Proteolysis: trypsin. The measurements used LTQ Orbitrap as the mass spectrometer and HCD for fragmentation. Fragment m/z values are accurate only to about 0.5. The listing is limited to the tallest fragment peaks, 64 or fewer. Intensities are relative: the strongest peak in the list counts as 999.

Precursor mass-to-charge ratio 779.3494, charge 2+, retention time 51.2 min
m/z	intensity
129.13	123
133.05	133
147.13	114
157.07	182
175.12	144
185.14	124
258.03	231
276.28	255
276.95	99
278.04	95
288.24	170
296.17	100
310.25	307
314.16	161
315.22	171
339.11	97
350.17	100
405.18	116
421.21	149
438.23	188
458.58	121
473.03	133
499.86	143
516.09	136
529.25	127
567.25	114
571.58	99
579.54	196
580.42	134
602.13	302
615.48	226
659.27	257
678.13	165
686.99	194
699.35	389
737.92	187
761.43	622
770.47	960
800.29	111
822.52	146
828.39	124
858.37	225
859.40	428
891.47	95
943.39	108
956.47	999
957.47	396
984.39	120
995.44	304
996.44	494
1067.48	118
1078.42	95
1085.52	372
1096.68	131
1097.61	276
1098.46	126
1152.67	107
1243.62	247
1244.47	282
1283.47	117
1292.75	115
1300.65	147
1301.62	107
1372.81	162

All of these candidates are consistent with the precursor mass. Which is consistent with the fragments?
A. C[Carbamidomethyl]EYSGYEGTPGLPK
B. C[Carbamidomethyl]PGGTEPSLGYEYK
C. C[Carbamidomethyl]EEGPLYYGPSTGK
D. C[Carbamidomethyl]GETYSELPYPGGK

B = C[Carbamidomethyl]PGGTEPSLGYEYK.

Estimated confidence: 99%
Matched peaks: 129.13 [y1-H2O], 133.05 [a1], 147.13 [y1], 258.03 [b2], 310.25 [y2], 315.22 [b3], 421.21 [y3-H2O or y7-H2O^2+], 473.03 [b5], 602.13 [b6 or y4], 659.27 [y5], 699.35 [b7 or y13^2+], 770.47 [prec-H2O^2+], 859.40 [y7], 956.47 [y8], 957.47 [y8 isotope], 1067.48 [y9-H2O], 1085.52 [y9], 1243.62 [y11], 1300.65 [y12], 1301.62 [y12 isotope]